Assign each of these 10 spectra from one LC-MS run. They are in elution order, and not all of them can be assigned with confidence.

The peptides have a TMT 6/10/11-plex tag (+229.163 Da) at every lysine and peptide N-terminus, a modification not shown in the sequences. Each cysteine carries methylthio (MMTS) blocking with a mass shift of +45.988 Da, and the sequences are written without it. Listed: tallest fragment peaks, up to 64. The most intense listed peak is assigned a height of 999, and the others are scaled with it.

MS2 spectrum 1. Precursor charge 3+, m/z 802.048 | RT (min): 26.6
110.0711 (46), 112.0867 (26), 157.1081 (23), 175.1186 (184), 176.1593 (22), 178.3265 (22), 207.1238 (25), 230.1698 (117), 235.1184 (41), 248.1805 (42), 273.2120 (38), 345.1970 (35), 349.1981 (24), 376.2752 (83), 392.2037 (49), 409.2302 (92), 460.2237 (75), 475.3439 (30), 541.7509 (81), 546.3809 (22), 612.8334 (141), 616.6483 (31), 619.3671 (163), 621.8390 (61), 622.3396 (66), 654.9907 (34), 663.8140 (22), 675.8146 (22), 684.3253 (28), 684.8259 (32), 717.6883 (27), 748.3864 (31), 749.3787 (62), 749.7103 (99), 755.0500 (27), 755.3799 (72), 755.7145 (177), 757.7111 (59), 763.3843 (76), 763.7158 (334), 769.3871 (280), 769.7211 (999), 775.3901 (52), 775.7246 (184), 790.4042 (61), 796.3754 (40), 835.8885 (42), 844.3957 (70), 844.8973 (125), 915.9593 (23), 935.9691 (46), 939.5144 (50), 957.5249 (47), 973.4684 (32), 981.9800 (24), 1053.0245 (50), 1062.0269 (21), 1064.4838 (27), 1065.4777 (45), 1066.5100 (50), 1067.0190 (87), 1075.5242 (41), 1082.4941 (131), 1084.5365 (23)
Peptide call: DDTSRYDERPGPS[Phospho]PLPHR
Confidence in the match: very likely
Cleavages seen: 7 of 17
Species: Mus musculus
Peak annotations: 110.0711 (immonium H), 112.0867 (immonium R-NH3), 157.1081 (y1-H2O), 175.1186 (y1), 230.1698 (tag ion), 345.1970 (b1), 392.2037 (y3-NH3), 409.2302 (y3), 460.2237 (b2), 541.7509 (b7++), 612.8334 (y11-H3PO4++), 619.3671 (y5), 675.8146 (b9-NH3++), 684.3253 (b9++), 684.8259 (b9++ 13C), 769.3871 (parent-H3PO4+++), 796.3754 (parent-NH3+++), 844.3957 (b13-H3PO4++), 844.8973 (b13-H3PO4++ 13C), 939.5144 (y9-H3PO4), 1064.4838 (b7-H2O), 1065.4777 (b7-NH3), 1082.4941 (b7)

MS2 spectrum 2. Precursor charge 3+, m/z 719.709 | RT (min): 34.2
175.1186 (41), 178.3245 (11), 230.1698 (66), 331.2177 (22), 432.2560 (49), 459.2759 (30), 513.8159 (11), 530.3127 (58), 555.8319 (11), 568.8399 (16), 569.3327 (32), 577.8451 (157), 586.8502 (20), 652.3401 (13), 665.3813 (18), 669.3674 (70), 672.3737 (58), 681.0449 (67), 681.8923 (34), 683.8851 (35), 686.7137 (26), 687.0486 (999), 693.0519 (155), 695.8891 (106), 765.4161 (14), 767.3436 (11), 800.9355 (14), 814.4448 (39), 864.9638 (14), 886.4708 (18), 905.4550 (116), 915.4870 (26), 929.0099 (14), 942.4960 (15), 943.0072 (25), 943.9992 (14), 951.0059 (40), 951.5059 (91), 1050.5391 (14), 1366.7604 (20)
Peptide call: TQAYPDQKPGT[Phospho]SGLR
Confidence in the match: near certain
Cleavages seen: 7 of 14
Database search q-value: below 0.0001
Species: Mus musculus
Peak annotations: 175.1186 (y1), 230.1698 (tag ion), 331.2177 (b1), 432.2560 (y4), 459.2759 (b2), 513.8159 (y8-H3PO4++), 530.3127 (b3), 577.8451 (y9-H3PO4++), 669.3674 (y7-H3PO4), 683.8851 (y11-H3PO4++), 687.0486 (parent-H3PO4+++), 695.8891 (b8++), 765.4161 (y12-H3PO4++), 767.3436 (y7), 800.9355 (y13-H3PO4++), 814.4448 (b11-H3PO4++), 864.9638 (y14-H3PO4++), 886.4708 (b13-H3PO4++), 905.4550 (b6), 943.0072 (b14-H3PO4++), 1366.7604 (y11-H3PO4)

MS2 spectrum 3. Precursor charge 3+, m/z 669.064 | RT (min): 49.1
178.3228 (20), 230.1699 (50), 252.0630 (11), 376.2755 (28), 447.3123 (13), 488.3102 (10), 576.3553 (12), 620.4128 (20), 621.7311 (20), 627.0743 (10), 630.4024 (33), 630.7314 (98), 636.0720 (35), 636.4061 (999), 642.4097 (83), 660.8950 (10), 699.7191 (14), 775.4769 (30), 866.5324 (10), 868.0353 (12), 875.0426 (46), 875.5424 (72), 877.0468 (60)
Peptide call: KIYS[Phospho]TLAGTRK
Confidence in the match: toss-up
Alternative assignments: KIY[Phospho]STLAGTRK [long shot]; KIYSTLAGT[Phospho]RK [long shot]
Species: Mus musculus
Peak annotations (first sequence): 230.1699 (tag ion), 376.2755 (y1), 488.3102 (y7++), 636.4061 (parent-H3PO4+++), 660.8950 (y10-H3PO4++)

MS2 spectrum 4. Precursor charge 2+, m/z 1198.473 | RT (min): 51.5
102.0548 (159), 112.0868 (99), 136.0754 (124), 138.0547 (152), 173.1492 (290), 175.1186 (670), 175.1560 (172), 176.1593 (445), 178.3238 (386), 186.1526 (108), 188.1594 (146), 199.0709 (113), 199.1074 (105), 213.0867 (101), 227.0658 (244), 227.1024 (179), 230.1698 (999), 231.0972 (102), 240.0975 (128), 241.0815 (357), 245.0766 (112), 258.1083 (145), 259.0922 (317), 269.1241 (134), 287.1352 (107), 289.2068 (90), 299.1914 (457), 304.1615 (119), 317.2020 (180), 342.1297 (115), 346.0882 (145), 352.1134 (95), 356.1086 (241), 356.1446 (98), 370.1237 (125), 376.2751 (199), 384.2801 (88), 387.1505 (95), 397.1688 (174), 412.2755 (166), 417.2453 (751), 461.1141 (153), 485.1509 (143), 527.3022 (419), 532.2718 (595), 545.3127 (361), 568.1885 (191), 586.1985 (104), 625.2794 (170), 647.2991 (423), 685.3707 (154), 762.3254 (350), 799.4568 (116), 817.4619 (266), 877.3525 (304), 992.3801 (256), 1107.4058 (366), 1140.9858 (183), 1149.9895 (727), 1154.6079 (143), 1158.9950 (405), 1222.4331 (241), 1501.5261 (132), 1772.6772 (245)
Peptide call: S[Phospho]LDGTLYDDDDDDDDIER
Confidence in the match: very likely
Cleavages seen: 12 of 17
Peak annotations: 102.0548 (immonium E), 112.0868 (immonium R-NH3), 136.0754 (immonium Y), 175.1186 (y1), 230.1698 (tag ion), 287.1352 (y2-NH3), 304.1615 (y2), 346.0882 (internal-DDD), 397.1688 (b1), 412.2755 (b2-H3PO4), 417.2453 (y3), 461.1141 (internal-DDDD), 527.3022 (b3-H3PO4), 532.2718 (y4), 625.2794 (b3), 647.2991 (y5), 685.3707 (b5-H3PO4), 762.3254 (y6), 877.3525 (y7), 992.3801 (y8), 1107.4058 (y9), 1222.4331 (y10)

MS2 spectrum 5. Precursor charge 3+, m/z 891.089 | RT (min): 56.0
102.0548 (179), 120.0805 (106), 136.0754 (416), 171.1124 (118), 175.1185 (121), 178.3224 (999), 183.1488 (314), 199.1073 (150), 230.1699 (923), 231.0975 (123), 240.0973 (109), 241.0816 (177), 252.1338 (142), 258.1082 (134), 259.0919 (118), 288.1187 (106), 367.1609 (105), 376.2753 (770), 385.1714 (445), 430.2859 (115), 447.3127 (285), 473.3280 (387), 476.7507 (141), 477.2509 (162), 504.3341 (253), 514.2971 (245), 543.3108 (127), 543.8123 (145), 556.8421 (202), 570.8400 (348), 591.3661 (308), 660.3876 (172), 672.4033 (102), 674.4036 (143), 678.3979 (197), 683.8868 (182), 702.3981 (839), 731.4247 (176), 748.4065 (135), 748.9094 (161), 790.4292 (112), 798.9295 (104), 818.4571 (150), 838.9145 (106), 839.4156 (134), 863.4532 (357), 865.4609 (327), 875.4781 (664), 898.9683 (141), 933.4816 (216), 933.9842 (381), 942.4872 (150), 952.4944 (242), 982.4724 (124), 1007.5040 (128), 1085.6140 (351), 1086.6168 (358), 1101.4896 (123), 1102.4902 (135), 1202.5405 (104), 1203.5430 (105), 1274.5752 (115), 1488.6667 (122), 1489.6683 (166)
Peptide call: SLSGQYSCTATNPIGSAS[Phospho]SGAK
Confidence in the match: toss-up
Alternative assignments: SLSGQYSCTATNPIGS[Phospho]ASSGAK [long shot]
Species: Mus musculus
Peak annotations (first sequence): 136.0754 (immonium Y), 230.1699 (tag ion), 376.2753 (y1), 430.2859 (b2), 447.3127 (y2), 504.3341 (y3), 543.3108 (y10-H3PO4++), 543.8123 (y10-H3PO4++ 13C), 591.3661 (y4), 660.3876 (y5-H3PO4), 674.4036 (a5), 702.3981 (b5), 731.4247 (y6-H3PO4), 818.4571 (y7-H3PO4), 865.4609 (b6), 875.4781 (y8-H3PO4), 952.4944 (b7), 1085.6140 (y10-H3PO4), 1086.6168 (y10-H3PO4 13C), 1101.4896 (b8), 1102.4902 (b8 13C), 1202.5405 (b9), 1203.5430 (b9 13C), 1488.6667 (b12), 1489.6683 (b12 13C)

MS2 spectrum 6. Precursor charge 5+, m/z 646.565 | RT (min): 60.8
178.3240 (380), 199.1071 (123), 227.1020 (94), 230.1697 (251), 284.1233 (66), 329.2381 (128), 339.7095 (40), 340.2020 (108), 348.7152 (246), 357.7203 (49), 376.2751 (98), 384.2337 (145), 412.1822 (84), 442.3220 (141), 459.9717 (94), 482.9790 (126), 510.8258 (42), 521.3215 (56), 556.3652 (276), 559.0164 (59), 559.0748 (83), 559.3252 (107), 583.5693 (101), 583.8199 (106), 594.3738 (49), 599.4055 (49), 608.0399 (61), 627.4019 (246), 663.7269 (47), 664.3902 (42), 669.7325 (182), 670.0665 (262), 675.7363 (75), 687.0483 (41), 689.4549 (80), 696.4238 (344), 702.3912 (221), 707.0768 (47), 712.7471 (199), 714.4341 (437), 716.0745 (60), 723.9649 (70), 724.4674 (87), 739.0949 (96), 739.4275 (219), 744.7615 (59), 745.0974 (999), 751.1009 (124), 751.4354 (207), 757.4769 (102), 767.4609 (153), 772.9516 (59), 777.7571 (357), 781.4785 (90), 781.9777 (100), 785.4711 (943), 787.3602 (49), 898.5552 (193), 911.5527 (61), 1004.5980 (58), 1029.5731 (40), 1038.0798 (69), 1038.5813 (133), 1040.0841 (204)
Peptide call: VLNASAIPEGQFIDS[Phospho]KKASEK
Confidence in the match: very likely
Alternative assignments: VLNASAIPEGQFIDSKKAS[Phospho]EK [long shot]
Cleavages seen: 12 of 20
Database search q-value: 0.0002
Peak annotations (first sequence): 199.1071 (internal-PE-CO), 227.1020 (internal-PE), 230.1697 (tag ion), 284.1233 (internal-PEG), 329.2381 (b1), 376.2751 (y1), 412.1822 (internal-PEGQ), 442.3220 (b2), 459.9717 (y6+++), 510.8258 (y5++), 556.3652 (b3), 599.4055 (a4), 627.4019 (b4), 689.4549 (y6++), 696.4238 (b5-H2O), 702.3912 (y12+++), 714.4341 (b5), 723.9649 (y7-H3PO4++), 724.4674 (y7-H3PO4++ 13C), 757.4769 (a6), 767.4609 (b6-H2O), 772.9516 (y7++), 777.7571 (y14+++), 781.4785 (y8-H3PO4++), 781.9777 (y8-H3PO4++ 13C), 785.4711 (b6), 898.5552 (b7), 911.5527 (y10-H3PO4++)

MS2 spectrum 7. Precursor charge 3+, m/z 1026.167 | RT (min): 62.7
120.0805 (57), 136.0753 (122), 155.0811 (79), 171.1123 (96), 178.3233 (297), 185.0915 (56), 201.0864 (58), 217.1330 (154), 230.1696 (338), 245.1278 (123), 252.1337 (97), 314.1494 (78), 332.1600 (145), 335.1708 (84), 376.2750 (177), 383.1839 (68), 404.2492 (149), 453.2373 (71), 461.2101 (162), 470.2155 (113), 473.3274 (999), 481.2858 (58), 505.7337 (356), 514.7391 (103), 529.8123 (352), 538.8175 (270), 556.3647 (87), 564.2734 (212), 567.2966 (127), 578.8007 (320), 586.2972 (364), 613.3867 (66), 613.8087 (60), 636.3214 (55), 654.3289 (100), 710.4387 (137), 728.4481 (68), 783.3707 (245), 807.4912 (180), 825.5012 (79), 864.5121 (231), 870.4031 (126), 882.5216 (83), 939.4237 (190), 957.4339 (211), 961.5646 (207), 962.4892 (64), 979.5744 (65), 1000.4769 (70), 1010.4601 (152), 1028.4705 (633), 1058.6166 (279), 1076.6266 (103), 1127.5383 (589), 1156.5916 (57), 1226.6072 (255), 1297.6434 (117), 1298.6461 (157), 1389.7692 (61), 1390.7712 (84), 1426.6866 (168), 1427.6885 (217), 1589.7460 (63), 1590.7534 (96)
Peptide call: SSYSESSAVVAEYPFSPPGPPGT[Phospho]PK
Confidence in the match: very likely
Cleavages seen: 16 of 24
Species: Mus musculus
Peak annotations: 120.0805 (immonium F), 136.0753 (immonium Y), 155.0811 (internal-PG), 171.1123 (internal-AV), 185.0915 (internal-SP), 201.0864 (internal-AE), 217.1330 (internal-PF-CO), 230.1696 (tag ion), 245.1278 (internal-PF), 252.1337 (internal-PPG), 314.1494 (internal-PFS-H2O), 332.1600 (internal-PFS), 376.2750 (y1), 404.2492 (y6-H3PO4++), 453.2373 (y6++), 473.3274 (y2), 481.2858 (y8-H3PO4++), 529.8123 (y9-H3PO4++), 556.3647 (y3-H3PO4), 567.2966 (b3), 578.8007 (y9++), 613.3867 (y4-H3PO4), 613.8087 (y10-NH3++), 636.3214 (b4-H2O), 654.3289 (b4), 710.4387 (y5-H3PO4), 783.3707 (b5), 807.4912 (y6-H3PO4), 864.5121 (y7-H3PO4), 870.4031 (b6), 939.4237 (b7-H2O), 957.4339 (b7), 961.5646 (y8-H3PO4), 962.4892 (y7), 1000.4769 (a8), 1010.4601 (b8-H2O), 1028.4705 (b8), 1058.6166 (y9-H3PO4), 1127.5383 (b9), 1156.5916 (y9), 1226.6072 (b10), 1297.6434 (b11), 1298.6461 (b11 13C), 1389.7692 (y12-H3PO4), 1390.7712 (y12-H3PO4 13C), 1426.6866 (b12), 1427.6885 (b12 13C), 1589.7460 (b13), 1590.7534 (b13 13C)

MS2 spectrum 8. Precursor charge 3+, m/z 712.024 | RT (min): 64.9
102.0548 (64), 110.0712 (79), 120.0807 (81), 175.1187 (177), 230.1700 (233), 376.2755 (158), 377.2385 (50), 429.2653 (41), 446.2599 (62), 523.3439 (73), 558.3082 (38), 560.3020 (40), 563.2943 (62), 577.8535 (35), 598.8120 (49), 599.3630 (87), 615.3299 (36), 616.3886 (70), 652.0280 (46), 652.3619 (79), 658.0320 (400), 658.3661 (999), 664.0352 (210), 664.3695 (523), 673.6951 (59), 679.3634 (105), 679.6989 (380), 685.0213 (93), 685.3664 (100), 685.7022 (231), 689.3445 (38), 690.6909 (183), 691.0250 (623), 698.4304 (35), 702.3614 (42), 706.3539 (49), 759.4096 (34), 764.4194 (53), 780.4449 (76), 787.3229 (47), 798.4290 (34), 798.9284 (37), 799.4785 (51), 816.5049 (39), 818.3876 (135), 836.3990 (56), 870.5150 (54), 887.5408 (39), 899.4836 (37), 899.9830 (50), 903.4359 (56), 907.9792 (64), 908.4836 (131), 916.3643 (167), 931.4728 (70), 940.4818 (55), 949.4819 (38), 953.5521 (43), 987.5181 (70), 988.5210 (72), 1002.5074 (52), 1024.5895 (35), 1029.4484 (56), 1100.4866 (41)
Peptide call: FS[Phospho]NEEIAM[Oxidation]ATVTALRR
Confidence in the match: near certain
Cleavages seen: 9 of 15
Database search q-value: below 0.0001
Peak annotations: 102.0548 (immonium E), 120.0807 (immonium F), 175.1187 (y1), 230.1700 (tag ion), 377.2385 (b1), 446.2599 (b2-H3PO4), 560.3020 (b3-H3PO4), 599.3630 (y5-NH3), 616.3886 (y5), 679.3634 (parent-H3PO4+++), 689.3445 (b4-H3PO4), 690.6909 (parent-CH4SO+++), 698.4304 (y6-NH3), 706.3539 (parent-NH3+++), 787.3229 (b4), 799.4785 (y7-NH3), 816.5049 (y7), 818.3876 (b5-H3PO4), 870.5150 (y8-NH3), 887.5408 (y8), 916.3643 (b5), 931.4728 (b6-H3PO4), 1002.5074 (b7-H3PO4), 1029.4484 (b6), 1100.4866 (b7)

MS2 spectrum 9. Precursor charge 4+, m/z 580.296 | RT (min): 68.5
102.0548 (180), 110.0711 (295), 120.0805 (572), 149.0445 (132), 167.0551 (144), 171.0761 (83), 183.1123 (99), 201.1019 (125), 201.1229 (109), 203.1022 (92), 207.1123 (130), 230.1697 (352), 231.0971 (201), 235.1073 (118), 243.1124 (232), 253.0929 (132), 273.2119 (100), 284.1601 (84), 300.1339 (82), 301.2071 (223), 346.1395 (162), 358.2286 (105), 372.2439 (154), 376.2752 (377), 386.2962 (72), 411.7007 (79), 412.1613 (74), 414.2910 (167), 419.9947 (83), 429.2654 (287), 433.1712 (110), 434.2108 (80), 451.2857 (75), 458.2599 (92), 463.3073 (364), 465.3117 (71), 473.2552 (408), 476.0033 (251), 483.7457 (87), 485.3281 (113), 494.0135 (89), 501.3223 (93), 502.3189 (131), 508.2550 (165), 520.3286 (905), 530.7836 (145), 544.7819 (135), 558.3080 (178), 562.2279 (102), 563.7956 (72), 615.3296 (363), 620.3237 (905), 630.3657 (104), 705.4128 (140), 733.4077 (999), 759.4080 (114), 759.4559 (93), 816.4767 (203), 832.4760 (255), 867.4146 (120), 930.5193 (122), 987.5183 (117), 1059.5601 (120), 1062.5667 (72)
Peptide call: GADFLVTEVENGGS[Phospho]LGSK
Confidence in the match: near certain
Cleavages seen: 9 of 17
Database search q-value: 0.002
Species: Mus musculus
Peak annotations: 102.0548 (immonium E), 120.0805 (immonium F), 183.1123 (internal-VT-H2O), 201.1229 (internal-VT), 203.1022 (internal-TE-CO), 230.1697 (tag ion), 231.0971 (internal-TE), 358.2286 (b2), 376.2752 (y1), 463.3073 (y2), 473.2552 (b3), 502.3189 (y3-H2O), 520.3286 (y3), 620.3237 (b4), 705.4128 (a5), 733.4077 (b5), 759.4559 (y6-H3PO4), 816.4767 (y7-H3PO4), 832.4760 (b6), 930.5193 (y8-H3PO4), 1059.5601 (y9-H3PO4), 1062.5667 (b8)

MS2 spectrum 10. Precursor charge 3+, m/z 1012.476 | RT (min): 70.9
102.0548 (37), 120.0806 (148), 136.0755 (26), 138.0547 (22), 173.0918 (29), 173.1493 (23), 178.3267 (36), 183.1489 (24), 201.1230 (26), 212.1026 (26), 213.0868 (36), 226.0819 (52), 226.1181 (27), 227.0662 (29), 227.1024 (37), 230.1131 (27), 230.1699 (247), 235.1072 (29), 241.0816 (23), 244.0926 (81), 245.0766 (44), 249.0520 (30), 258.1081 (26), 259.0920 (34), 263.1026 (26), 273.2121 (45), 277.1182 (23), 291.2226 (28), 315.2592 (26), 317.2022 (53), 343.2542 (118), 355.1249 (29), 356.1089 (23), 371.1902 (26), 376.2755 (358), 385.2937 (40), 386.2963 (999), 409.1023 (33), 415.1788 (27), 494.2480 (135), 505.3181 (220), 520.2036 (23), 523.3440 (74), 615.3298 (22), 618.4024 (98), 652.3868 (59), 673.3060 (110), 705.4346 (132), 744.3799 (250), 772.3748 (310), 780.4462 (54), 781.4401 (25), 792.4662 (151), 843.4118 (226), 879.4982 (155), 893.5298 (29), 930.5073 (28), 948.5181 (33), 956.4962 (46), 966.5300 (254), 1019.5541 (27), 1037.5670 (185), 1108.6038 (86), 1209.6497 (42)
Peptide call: LCY[Phospho]VALGFEQEM[Oxidation]ATAASSSSLEK
Confidence in the match: near certain
Cleavages seen: 11 of 22
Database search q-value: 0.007
Species: Mus musculus
Peak annotations: 102.0548 (immonium E), 120.0806 (immonium F), 136.0755 (immonium Y), 212.1026 (internal-AAS-H2O), 230.1131 (internal-AAS), 230.1699 (tag ion), 315.2592 (a1), 343.2542 (b1), 376.2755 (y1), 505.3181 (y2), 618.4024 (y3), 705.4346 (y4), 792.4662 (y5), 879.4982 (y6), 948.5181 (y7-H2O), 966.5300 (y7), 1019.5541 (y8-H2O), 1037.5670 (y8), 1108.6038 (y9), 1209.6497 (y10)

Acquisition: The sample was obtained from Mus musculus. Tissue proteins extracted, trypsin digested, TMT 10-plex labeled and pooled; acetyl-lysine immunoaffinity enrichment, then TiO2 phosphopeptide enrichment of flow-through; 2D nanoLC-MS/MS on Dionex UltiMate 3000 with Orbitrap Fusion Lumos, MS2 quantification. Experimental condition: strain: C57BL/6J; material: quadriceps muscle; extract: TiO2 phosphopeptide enrichment (acetyl-lysine flow-through); sex: female; mixed groups: young, aged, aged + Corylin, pooled reference. Digest: trypsin. Measured on Orbitrap Fusion Lumos.